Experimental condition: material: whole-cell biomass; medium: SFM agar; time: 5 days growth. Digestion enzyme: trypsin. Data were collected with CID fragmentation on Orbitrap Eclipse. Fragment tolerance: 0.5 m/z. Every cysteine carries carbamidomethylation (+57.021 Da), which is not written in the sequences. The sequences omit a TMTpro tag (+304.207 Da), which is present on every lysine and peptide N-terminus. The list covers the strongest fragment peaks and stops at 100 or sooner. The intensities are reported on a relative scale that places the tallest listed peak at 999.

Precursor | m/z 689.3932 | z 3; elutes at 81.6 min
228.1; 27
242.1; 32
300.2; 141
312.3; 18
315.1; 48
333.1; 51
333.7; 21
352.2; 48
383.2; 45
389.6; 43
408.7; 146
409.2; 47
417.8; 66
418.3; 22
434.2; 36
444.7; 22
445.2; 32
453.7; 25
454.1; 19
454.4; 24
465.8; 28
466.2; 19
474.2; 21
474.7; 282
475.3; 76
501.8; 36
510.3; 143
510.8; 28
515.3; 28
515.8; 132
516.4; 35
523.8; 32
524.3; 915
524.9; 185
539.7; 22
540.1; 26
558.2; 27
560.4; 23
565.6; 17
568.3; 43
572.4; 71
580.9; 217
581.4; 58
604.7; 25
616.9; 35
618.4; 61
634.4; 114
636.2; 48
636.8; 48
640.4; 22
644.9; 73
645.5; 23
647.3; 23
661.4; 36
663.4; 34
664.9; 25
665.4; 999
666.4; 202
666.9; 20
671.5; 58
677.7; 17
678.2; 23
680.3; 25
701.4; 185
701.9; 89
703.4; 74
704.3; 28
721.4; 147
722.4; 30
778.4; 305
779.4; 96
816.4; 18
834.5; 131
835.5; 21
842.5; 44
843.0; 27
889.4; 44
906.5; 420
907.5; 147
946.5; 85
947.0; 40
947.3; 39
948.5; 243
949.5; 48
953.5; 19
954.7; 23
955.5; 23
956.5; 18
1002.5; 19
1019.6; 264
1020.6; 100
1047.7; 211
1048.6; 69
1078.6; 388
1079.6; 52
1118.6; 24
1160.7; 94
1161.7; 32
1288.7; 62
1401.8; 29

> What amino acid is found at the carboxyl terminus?
Arginine (R)

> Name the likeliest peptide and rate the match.
1. ESLSLNVLQLPNAAHR (99%)

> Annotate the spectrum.
665.4 [y6], 524.3 [b7^2+], 906.5 [y8], 778.4 [y7], 474.7 [b6^2+], 1019.6 [y9], 948.5 [b6], 580.9 [b8^2+], 1047.7 [b7], 666.4 [y6 M+1], 701.4 [b10^2+], 721.4 [b4], 907.5 [y8 M+1], 510.3 [y9^2+], 834.5 [b5], 634.4 [b3], 1020.6 [y9 M+1], 779.4 [y7 M+1], 1160.7 [b8], 946.5 [b15^2+], 644.9 [b9^2+], 1048.6 [b7 M+1], 1288.7 [b9], 949.5 [b6 M+1], 383.2 [y3], 842.5 [b13^2+], 568.3 [y5], 434.2 [b1], 616.9 [y11^2+], 1161.7 [b8 M+1], 722.4 [b4 M+1], 1401.8 [b10], 1118.6 [y10], 835.5 [b5 M+1], 312.3 [y2]

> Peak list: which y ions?
y2, y3, y5, y6, y7, y8, y9, y10 and y11.

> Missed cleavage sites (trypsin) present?
None were missed.

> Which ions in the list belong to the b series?
b1, b3, b4, b5, b6, b7, b8, b9, b10, b13 and b15.

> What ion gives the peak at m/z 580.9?
The peak at m/z 580.9 is assigned to b8^2+, which represents the first 8 residues (ESLSLNVL), charge 2+.